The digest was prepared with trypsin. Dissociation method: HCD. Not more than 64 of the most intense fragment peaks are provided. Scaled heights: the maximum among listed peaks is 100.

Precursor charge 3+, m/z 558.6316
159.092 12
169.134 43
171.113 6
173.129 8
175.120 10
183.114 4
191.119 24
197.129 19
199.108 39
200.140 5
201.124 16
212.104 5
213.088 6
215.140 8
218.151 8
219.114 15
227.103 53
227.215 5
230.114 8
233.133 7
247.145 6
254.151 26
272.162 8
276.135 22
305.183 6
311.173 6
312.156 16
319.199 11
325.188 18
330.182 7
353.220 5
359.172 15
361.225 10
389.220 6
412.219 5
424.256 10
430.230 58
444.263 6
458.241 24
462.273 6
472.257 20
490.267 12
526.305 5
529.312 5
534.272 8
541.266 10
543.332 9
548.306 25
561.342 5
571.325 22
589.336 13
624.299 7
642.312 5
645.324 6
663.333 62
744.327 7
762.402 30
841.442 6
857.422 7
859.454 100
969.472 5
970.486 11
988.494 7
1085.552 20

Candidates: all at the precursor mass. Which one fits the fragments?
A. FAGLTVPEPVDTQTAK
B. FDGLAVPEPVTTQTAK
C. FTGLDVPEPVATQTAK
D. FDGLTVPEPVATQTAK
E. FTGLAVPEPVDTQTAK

Final answer: A, FAGLTVPEPVDTQTAK. In terms of matched b and y ions, the counts are 14 for A, 3 for B, 3 for C, 3 for D and 11 for E.

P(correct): 99%
Matched peaks:
m/z 218.151: y2
m/z 319.199: y3
m/z 548.306: y5
m/z 663.333: y6
m/z 762.402: y7
m/z 859.454: y8
m/z 430.230: y8(2+)
m/z 988.494: y9
m/z 1085.552: y10
m/z 219.114: b2
m/z 276.135: b3
m/z 389.220: b4
m/z 490.267: b5
m/z 589.336: b6
m/z 200.140: y2-18
m/z 201.124: y2-17
m/z 645.324: y6-18
m/z 841.442: y8-18
m/z 970.486: y9-18
m/z 534.272: y10-18(2+)
m/z 472.257: b5-18
m/z 571.325: b6-18
m/z 191.119: a2
m/z 361.225: a4
m/z 462.273: a5
m/z 561.342: a6
m/z 169.134: internal VP-28
m/z 171.113: internal GL
m/z 197.129: internal VP
m/z 199.108: internal PE-28
m/z 212.104: internal TQ-18
m/z 215.140: internal LT
m/z 227.103: internal PE
m/z 230.114: internal TQ
m/z 254.151: internal GLT-18
m/z 272.162: internal GLT
m/z 312.156: internal PVD
m/z 541.266: internal PVDTQ
m/z 642.312: internal PVDTQT